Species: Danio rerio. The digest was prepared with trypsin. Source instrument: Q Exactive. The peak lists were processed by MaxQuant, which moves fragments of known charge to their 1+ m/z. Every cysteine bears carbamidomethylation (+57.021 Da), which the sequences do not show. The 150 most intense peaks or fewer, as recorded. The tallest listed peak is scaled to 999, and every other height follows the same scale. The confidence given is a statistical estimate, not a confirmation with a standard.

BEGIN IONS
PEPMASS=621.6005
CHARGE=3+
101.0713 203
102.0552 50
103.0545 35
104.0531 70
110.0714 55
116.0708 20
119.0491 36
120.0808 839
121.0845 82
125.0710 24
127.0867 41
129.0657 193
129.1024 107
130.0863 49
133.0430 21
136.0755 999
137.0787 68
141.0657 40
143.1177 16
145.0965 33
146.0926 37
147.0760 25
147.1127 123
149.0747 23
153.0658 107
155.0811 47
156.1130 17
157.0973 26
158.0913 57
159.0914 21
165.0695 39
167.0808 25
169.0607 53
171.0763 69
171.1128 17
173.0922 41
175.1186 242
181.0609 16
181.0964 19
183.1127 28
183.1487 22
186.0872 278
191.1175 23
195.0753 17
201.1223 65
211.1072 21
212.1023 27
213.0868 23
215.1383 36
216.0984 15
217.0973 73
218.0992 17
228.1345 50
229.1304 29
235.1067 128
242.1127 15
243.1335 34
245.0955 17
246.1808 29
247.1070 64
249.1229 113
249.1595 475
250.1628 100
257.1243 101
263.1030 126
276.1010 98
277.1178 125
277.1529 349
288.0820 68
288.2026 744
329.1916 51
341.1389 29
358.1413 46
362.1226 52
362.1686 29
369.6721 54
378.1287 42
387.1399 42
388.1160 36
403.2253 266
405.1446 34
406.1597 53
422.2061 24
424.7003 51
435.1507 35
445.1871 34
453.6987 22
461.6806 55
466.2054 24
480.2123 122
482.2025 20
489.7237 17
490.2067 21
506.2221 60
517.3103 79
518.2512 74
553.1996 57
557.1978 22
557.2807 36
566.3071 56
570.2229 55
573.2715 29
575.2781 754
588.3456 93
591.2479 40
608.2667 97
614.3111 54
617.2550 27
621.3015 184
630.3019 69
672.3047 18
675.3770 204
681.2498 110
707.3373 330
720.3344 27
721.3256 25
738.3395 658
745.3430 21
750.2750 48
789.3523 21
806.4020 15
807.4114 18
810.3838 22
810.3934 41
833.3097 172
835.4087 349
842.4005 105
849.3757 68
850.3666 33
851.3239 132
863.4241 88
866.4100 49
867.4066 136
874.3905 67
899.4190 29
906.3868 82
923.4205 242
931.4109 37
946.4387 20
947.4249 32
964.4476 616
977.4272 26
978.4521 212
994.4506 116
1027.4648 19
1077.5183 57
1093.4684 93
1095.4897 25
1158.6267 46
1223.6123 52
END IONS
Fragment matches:
y1 175.1186
y2 288.2026
y3 403.2253
y4 518.2512
y5 575.2781
y6 738.3395
y6++ 369.6721
y7 866.4100
y8 923.4205
y9 994.4506
y10 1095.4897
b2 277.1178
b3 406.1597
b4 553.1996
b5 681.2498
y1-NH3 158.0913
y6-H2O 720.3344
y6-NH3 721.3256
y7-NH3 849.3757
y7-H2O++ 424.7003
y8-NH3 906.3868
y8-NH3++ 453.6987
y9-NH3 977.4272
b5-CH4SO 617.2550
b6-H2O 750.2750
b7-H2O 851.3239
a2 249.1229
int(AG) 129.0657
int(TA-CO) 145.0965
int(TA-H2O) 155.0811
int(TA) 173.0922
int(GQ) 186.0872
int(QS) 216.0984
int(AGQ) 257.1243
int(M[+15.9949]Q) 276.1010
int(GDD) 288.0820
int(EM[+15.9949]Q) 405.1446
imm Q 101.0713
imm E 102.0552
imm M 104.0531
imm F 120.0808
imm Y 136.0755
imm F 13C 121.0845
imm Y 13C 137.0787
Rank 1: FEEM[+15.9949]QSTAGQYGDDLR
Assignment confidence: very strong
Runners-up: none close
PTMs: oxidation on M4
Molecular formula: C77H115N21O31S
Monoisotopic mass: 1861.7789 Da
Error: +0.4 ppm
Intensity explained: 51%
Backbone bonds with an ion: 14 of 15
Protein: Keratin 4 (krt4, F1QK60)
Organism: Danio rerio
Observed mass: 1861.780 Da